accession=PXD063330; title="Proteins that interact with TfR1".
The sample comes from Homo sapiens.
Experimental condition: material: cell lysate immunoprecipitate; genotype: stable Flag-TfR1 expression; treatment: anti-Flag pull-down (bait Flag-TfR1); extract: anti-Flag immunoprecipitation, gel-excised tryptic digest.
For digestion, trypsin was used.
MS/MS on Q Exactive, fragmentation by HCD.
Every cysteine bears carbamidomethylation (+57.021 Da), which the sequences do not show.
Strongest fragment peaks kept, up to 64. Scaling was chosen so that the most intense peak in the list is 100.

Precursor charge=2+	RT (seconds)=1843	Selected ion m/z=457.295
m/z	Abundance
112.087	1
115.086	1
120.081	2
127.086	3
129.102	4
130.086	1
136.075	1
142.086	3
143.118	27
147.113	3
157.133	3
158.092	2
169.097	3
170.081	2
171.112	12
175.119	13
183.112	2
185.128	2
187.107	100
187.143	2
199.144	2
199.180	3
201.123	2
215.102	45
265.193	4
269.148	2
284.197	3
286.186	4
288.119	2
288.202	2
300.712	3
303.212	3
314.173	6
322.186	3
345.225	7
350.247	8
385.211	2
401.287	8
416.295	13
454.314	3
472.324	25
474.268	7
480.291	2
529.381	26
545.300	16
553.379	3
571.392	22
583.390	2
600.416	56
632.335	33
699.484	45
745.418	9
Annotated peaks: 147.113 = y1, 303.212 = y2, 416.295 = y3, 529.381 = y4, 265.193 = y4++, 600.416 = y5, 300.712 = y5++, 699.484 = y6, 350.247 = y6++, 215.102 = b2, 314.173 = b3, 385.211 = b4, 129.102 = y1-H2O, 130.086 = y1-NH3, 286.186 = y2-NH3, 583.390 = y5-NH3, 187.107 = a2, 143.118 = int VA-CO, 157.133 = int AL-CO, 171.112 = int VA, 185.128 = int AL, 199.144 = int VV, 284.197 = int VAL, 454.314 = int ALIR, 112.087 = immonium R-NH3
Candidate: DVVALIRK
Confidence: 99%
Also possible: none
Modified residues: none | Elemental formula: C41H76N12O11 | Matched intensity: 68% | Bonds covered: 6 of 7 | Protein's organism: Homo sapiens | Observed mass: 912.575 Da | Residues the ladder does not order: D1-V2